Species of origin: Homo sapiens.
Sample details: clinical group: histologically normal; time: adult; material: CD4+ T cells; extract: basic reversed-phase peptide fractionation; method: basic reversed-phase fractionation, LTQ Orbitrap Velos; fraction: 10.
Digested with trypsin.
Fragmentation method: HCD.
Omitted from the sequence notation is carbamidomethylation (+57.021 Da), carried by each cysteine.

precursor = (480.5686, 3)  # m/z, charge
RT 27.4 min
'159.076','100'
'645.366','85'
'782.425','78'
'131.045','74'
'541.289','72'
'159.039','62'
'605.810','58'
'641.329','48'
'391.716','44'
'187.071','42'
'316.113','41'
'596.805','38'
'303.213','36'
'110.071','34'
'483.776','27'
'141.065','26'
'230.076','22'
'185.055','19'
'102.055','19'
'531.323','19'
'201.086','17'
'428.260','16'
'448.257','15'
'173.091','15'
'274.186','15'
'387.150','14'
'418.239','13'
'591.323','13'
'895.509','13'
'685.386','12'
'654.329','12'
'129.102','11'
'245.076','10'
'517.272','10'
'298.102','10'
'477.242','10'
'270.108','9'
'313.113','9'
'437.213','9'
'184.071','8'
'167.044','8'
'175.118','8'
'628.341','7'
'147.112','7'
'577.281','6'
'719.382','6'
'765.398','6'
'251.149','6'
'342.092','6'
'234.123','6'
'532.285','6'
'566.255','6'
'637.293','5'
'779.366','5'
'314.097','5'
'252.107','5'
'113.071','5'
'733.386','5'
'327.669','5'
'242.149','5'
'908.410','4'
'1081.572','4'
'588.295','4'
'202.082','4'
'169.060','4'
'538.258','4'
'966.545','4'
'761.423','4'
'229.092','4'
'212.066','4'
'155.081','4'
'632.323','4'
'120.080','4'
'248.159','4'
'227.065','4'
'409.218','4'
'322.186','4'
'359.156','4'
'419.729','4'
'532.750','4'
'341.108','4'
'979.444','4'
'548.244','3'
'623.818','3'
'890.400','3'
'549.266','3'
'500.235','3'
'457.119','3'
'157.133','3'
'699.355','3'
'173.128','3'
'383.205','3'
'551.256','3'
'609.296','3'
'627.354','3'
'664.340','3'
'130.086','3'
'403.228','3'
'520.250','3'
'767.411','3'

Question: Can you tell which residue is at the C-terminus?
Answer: That is lysine (K).

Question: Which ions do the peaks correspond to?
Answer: 147.112 y(1) +K | 303.213 y(2) +R | 418.239 y(3) +D | 531.323 y(4) +L | 645.366 y(5) +N | 782.425 y(6) +H | 391.716 y(6)^2+ | 895.509 y(7) +L | 448.257 y(7)^2+ | 966.545 y(8) +A | 483.776 y(8)^2+ | 1081.572 y(9) +D | 541.289 y(9)^2+ | 605.810 y(10)^2+ +E | 641.329 y(11)^2+ +A | 159.039 b(1) +[Carbamyl]-D | 230.076 b(2) +A | 129.102 y(1)-H2O | 130.086 y(1)-NH3 | 627.354 y(5)-H2O | 628.341 y(5)-NH3 | 765.398 y(6)-NH3 | 383.205 y(6)-NH3^2+ | 532.285 y(9)-H2O^2+ | 596.805 y(10)-H2O^2+ | 632.323 y(11)-H2O^2+ | 212.066 b(2)-H2O | 341.108 b(3)-H2O | 131.045 a(1) | 202.082 a(2) | 159.076 internal DA-CO | 173.091 internal AE-CO | 187.071 internal DA | 201.086 internal AE | 227.065 internal ED-H2O | 245.076 internal ED | 251.149 internal LH | 252.107 internal HN | 298.102 internal AED-H2O | 316.113 internal AED | 322.186 internal ALH | 387.150 internal AEDA | 437.213 internal DALH | 102.055 imm. E | 110.071 imm. H

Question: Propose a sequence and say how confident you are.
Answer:
1. [Carbamyl]-DAEDALHNLDRK, very high, 99%